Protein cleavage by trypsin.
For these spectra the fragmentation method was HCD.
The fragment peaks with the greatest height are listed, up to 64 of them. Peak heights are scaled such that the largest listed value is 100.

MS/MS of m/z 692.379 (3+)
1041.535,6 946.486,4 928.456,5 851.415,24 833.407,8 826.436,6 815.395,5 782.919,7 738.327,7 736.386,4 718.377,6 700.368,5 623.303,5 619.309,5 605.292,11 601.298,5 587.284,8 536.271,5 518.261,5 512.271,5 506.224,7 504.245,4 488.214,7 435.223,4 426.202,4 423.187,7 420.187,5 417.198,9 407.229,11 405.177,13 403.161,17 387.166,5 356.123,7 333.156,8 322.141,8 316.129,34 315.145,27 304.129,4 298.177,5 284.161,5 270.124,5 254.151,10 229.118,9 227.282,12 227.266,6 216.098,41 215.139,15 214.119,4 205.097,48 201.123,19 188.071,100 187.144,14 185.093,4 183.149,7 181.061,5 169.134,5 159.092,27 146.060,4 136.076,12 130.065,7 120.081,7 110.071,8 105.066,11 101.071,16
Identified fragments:
928.456	y8+
1041.535	y9+
782.919	y14++
826.436	y15++
214.119	b2+
512.271	y9-H2O++
407.229	b4-NH3+
110.071	imm(H)
Candidate sequences:
- VNPLSPVDLVIDHSVTVDR	90%
Modified residues: none; Molecular formula: C91H151N25O30; Intensity explained: 7%; Backbone bonds with an ion: 5 of 18; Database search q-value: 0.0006; Order not fixed by the main ion series: V1-N2, P3-L4, P6-V10, D12-R19